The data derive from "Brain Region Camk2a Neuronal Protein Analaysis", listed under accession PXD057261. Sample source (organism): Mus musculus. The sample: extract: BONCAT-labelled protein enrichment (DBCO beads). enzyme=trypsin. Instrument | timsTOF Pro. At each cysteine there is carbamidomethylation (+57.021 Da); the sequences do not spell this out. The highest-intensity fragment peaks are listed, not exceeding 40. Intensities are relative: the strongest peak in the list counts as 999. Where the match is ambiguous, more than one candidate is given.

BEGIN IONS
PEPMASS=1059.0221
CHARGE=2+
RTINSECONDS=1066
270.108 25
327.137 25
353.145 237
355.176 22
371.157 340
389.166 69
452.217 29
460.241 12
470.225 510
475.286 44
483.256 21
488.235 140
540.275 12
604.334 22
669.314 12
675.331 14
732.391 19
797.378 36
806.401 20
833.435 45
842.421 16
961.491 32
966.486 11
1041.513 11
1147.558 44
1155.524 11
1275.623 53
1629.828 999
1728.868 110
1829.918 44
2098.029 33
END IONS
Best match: (+27.99)-SATTVPSGLGAGEQTQEGLTGK
Reliability: doubtful, 35%
Runners-up: n/a
Peaks accounted for: 270.108: b3-H2O, 371.157: b4-H2O, 389.166: b4, 460.241: a5, 470.225: b5-H2O, 475.286: y5, 483.256: internal PSGLGA, 488.235: b5, 604.334: y6, 732.391: y7, 806.401: y17-H2O^2+, 833.435: y8, 842.421: b9, 961.491: y9, 1147.558: y11, 1275.623: y13, 1629.828: y17, 1728.868: y18, 1829.918: y19